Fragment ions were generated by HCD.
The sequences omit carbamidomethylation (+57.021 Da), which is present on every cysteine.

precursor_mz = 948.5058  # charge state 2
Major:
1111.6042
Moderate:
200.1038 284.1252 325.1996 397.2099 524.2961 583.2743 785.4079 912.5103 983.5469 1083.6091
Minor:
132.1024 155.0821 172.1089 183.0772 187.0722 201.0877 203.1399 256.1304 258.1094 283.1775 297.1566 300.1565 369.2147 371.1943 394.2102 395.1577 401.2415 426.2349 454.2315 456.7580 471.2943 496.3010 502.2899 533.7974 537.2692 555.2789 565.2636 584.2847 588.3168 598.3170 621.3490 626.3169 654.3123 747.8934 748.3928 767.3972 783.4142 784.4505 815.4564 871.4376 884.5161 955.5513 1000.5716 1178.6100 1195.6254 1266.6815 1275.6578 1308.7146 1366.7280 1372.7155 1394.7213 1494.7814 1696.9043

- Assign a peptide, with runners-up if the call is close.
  {"AQPARPPPPAQPGEIGEAI": "secure, 99%"}

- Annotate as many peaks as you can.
  b11 = 1111.6042; internal PGE = 284.1252; b5 = 524.2961; a11 = 1083.6091; b9 = 912.5103; b2 = 200.1038; y8 = 785.4079; internal PGEI = 397.2099; internal PAR = 325.1996; internal PGEIGE = 583.2743; b10 = 983.5469; b14 = 1394.7213; b2-NH3 = 183.0772; internal GEA = 258.1094; y14 = 1372.7155; y4-H2O = 371.1943; internal PG = 155.0821; internal GE = 187.0722; y12 = 1178.6100; b9 2+ = 456.7580; a14 = 1366.7280; internal GEI = 300.1565; y2 = 203.1399; internal PGEIG = 454.2315; internal PPPPAQ = 588.3168; a10 = 955.5513; y17 = 1696.9043; b8 = 815.4564; a9 = 884.5161; y5 = 502.2899; a5 = 496.3010; a2 = 172.1089; y1 = 132.1024; y8-H2O = 767.3972; b6 = 621.3490; internal EA = 201.0877; internal PPAQ = 394.2102; y13 = 1275.6578; b3 = 297.1566

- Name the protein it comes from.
  Sorbin and SH3 domain-containing protein 2 (SORBS2, O94875), residues 926 to 944.